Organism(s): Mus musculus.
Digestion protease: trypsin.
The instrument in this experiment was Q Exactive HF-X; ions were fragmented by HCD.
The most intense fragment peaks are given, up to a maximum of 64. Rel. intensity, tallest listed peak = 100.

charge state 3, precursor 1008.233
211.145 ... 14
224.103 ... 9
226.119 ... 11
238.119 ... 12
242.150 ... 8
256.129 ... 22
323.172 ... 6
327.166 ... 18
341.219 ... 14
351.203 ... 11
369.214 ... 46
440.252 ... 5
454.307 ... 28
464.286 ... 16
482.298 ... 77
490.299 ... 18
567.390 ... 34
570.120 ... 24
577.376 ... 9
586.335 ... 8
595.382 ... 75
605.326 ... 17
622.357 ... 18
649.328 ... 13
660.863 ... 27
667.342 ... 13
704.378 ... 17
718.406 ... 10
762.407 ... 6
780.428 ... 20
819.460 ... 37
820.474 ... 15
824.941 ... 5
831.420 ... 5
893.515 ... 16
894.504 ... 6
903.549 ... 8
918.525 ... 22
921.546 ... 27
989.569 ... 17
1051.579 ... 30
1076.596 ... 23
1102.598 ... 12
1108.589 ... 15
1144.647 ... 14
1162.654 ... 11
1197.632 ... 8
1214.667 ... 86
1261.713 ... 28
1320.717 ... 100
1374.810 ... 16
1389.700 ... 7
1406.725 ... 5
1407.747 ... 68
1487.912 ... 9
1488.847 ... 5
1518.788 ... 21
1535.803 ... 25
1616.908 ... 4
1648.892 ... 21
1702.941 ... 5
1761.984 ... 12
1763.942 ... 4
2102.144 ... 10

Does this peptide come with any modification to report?
None to report.

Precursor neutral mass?
Neutral mass = 3 × (m/z − 1.00728) = 3021.677 Da.

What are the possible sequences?
LPSALLPQTPGSVLLQSPFSAVTLDQSKK (secure)

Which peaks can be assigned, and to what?
1320.72  y12
1214.67  y23 2+
482.30  b5
595.38  b6
1407.75  y13
369.21  b4
819.46  y7
567.39  a6
1051.58  y20 2+
1261.71  b13
921.55  b9
660.86  y12 2+
1535.80  y14
1076.60  y10
256.13  int. PSA
918.53  y8
1518.79  y14-NH3
1648.89  y15
327.17  int. PQT
490.30  y4
989.57  y9
605.33  y5
704.38  y13 2+
1374.81  b14
464.29  b5-H2O
341.22  a4
1144.65  b12-H2O
211.15  b2
238.12  int. PSA-H2O
1761.98  y16
1162.65  b12
226.12  int. PQ
351.20  b4-H2O
718.41  y6
2102.14  y20
577.38  b6-H2O
242.15  int. LQ
824.94  y15 2+
440.25  int. LPQT

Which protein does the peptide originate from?
Sal-like protein 4 (Sall4, Q8BX22), residues 331 to 359.

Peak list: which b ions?
b2, b4, b5, b6, b9, b12, b13 and b14.